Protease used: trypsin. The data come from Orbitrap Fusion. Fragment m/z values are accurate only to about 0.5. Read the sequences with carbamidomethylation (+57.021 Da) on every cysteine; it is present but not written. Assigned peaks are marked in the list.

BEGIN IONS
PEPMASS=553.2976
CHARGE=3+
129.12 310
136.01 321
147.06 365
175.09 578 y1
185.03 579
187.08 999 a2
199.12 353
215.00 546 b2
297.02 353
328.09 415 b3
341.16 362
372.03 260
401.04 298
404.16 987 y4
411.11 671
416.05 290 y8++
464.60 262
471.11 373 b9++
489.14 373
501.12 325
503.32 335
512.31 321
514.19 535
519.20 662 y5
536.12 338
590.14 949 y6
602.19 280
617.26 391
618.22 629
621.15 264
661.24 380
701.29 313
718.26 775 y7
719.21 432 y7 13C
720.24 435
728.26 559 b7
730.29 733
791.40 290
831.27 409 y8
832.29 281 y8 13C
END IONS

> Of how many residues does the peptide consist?
Residues: 16.

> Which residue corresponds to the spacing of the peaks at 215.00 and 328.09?
With a residue mass of 113.08, leucine or isoleucine (L/I) matches the gap of 113.09.

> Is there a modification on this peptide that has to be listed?
The answer is no.

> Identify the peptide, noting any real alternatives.
TIIVDADVLQADAGTR
Confidence: 0.99
Runners-up: -

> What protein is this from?
Ribonuclease PH (rph, Q113J5), residues 112 to 127.